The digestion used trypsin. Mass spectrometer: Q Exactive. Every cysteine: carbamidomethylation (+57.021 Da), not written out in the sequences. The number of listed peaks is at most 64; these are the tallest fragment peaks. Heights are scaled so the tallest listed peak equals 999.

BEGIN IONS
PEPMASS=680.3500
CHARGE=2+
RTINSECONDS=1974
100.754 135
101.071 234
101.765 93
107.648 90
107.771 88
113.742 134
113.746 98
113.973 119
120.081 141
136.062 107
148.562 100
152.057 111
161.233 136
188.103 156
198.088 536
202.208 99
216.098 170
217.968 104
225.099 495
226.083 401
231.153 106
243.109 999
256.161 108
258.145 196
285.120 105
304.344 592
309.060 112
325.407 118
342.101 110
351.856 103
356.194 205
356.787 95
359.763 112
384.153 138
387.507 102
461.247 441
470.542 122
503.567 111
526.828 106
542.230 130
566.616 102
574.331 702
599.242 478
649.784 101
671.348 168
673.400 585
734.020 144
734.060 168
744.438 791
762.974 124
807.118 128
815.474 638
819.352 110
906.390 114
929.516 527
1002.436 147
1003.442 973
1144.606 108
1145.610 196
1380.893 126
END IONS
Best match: QSSQNAAVIANTR
Chance of being right: 0.99
Close rivals: nothing close
Mods: none; Error: -3.5 ppm; Explained intensity: 49%; Measured neutral mass: 1358.685 Da; Order not shown by the fragments: Q1-S2, S3-Q4, A10-R13
Peak identities: 461.25 = y4, 574.33 = y5, 673.40 = y6, 744.44 = y7, 815.47 = y8, 929.52 = y9, 1144.61 = y11, 216.10 = b2, 198.09 = b2-H2O, 285.12 = b3-H2O, 599.24 = b6-NH3, 101.07 = a1, 188.10 = a2, 671.35 = precursor-H2O 2+, 243.11 = int QN, 356.19 = int NAAV